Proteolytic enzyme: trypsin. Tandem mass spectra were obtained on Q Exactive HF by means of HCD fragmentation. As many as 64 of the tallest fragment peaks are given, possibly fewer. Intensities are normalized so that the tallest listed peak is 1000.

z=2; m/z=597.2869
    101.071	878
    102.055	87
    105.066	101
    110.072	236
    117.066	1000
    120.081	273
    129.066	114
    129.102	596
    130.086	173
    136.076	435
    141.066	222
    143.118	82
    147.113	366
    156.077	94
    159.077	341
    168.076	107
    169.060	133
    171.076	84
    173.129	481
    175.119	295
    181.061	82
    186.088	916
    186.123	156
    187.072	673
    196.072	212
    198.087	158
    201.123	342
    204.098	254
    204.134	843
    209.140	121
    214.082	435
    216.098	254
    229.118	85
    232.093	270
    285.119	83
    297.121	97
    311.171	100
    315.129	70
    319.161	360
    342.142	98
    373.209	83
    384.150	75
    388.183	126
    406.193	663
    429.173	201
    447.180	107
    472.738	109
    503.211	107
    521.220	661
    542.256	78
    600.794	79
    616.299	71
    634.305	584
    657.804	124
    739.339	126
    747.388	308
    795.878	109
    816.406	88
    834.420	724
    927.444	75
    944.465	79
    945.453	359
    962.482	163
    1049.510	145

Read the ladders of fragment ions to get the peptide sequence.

Taking the precursor at m/z 597.2869 with its charge of 2+, we get a neutral mass of 1192.559 Da.

Beginning at water plus a proton (19.018), read the y ions from the C-terminus:
y1 147.113: +128.095 = K
y2 204.134: +57.021 = G
y3 319.161: +115.027 = D
y4 406.193: +87.032 = S
y5 521.220: +115.027 = D
y6 634.305: +113.085 = L/I
y7 747.388: +113.083 = L/I
y8 834.420: +87.032 = S
y9 962.482: +128.062 = Q
y10 1049.510: +87.028 = S
The last y ion falls 144.06 short of MH+, which corresponds to S with the terminal +57.02

b series, N-terminal end first, starting from the mass of a proton (1.007):
b2 232.093: +231.086 = perhaps A + C(+57.02) (order unknown)
b4 447.180: +215.087 = perhaps N + T, or Q + S (order unknown)

Sequence matched: [Carbamidomethyl]-SSQSLLDSDGK (theoretical mass 1192.557 Da). Note that the steps do not separate L from I.

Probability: 85%
Interpreted peaks: 147.113 is y1 | 204.134 is y2 | 319.161 is y3 | 406.193 is y4 | 521.220 is y5 | 634.305 is y6 | 747.388 is y7 | 834.420 is y8 | 962.482 is y9 | 1049.510 is y10 | 232.093 is b2 | 447.180 is b4 | 129.102 is y1-18 | 130.086 is y1-17 | 186.123 is y2-18 | 388.183 is y4-18 | 503.211 is y5-18 | 616.299 is y6-18 | 816.406 is y8-18 | 944.465 is y9-18 | 945.453 is y9-17 | 472.738 is y9-18(2+) | 214.082 is b2-18 | 342.142 is b3-18 | 429.173 is b4-18 | 542.256 is b5-18 | 117.066 is a1 | 204.098 is a2 | 173.129 is internal SL-28 | 198.087 is internal SQ-18 | 201.123 is internal SL | 216.098 is internal SQ | 229.118 is internal LD | 101.071 is immonium Q